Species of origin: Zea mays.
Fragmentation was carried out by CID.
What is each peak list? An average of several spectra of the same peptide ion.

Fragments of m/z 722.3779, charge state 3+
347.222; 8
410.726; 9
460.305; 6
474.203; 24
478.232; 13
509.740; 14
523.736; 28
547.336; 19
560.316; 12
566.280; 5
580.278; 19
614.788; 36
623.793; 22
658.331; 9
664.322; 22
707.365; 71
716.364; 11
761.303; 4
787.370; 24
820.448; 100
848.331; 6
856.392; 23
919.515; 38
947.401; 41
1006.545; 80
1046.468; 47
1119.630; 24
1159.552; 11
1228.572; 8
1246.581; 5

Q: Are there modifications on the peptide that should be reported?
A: Yes (carbamidomethylation on C8 and carbamidomethylation on C14).

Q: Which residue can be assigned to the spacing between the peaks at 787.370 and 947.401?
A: Gap of 160.031 observed, consistent with residue mass 160.031 for cysteine (C) with carbamidomethylation.

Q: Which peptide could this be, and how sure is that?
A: VSDKDLEC(+57.02)VLSVIC(+57.02)SLVTK
Conf.: 99%

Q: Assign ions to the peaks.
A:
y3: 347.222
y7(2+): 410.726
y4: 460.305
b8(2+): 474.203
b9(2+): 523.736
y5: 547.336
y10(2+): 560.316
b10(2+): 580.278
b11-18(2+): 614.788
b11(2+): 623.793
b6: 658.331
b12-18(2+): 664.322
y6: 707.365
precursor-18(3+): 716.364
b7: 787.370
y7: 820.448
y8: 919.515
b8: 947.401
y9: 1006.545
b9: 1046.468
y10: 1119.630
b10: 1159.552
b11-18: 1228.572
b11: 1246.581

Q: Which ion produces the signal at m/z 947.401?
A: For m/z 947.401, the assignment is b8: the first 8 residues (VSDKDLEC), charge 1+.

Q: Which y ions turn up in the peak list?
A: y3, y4, y5, y6, y7, y8, y9 and y10.

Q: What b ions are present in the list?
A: b6, b7, b8, b9, b10 and b11.

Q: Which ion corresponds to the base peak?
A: The peak at m/z 820.448 is the ion y7, which here means the last 7 residues (ICSLVTK), charge 1+.